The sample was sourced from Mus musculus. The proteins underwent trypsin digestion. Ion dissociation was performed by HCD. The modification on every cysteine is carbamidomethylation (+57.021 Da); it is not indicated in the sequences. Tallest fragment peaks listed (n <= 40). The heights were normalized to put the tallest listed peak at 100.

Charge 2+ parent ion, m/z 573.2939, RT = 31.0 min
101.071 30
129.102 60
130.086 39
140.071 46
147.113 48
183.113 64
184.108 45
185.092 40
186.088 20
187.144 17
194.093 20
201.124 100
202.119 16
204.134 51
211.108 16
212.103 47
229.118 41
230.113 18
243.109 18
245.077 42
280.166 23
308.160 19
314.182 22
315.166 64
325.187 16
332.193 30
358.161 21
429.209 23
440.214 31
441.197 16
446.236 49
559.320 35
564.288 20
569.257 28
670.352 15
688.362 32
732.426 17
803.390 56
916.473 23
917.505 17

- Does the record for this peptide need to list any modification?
  No, nothing to report.

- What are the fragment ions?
  147.113: y1+; 204.134: y2+; 332.193: y3+; 446.236: y4+; 559.320: y5+; 280.166: y5++; 688.362: y6+; 803.390: y7+; 916.473: y8+; 230.113: b2+; 129.102: y1-H2O+; 130.086: y1-NH3+; 314.182: y3-H2O+; 315.166: y3-NH3+; 429.209: y4-NH3+; 670.352: y6-H2O+; 212.103: b2-H2O+; 325.187: b3-H2O+; 440.214: b4-H2O+; 441.197: b4-NH3+; 569.257: b5-H2O+; 101.071: a1+; 202.119: a2+; 564.288: parent-H2O++; 186.088: internal QG; 201.124: internal LD-CO; 229.118: internal LD; 243.109: internal NQ; 245.077: internal DE; 358.161: internal LDE

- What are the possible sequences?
  QTLDELNQGK (99%)

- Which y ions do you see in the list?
  y1, y2, y3, y4, y5, y6, y7 and y8.

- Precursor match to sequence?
  From the calculated m/z, 573.2935, an error of +0.7 ppm follows.

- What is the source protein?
  Epiplakin (Eppk1, Q8R0W0), residues 1550 to 1559.

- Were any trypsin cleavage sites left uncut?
  None.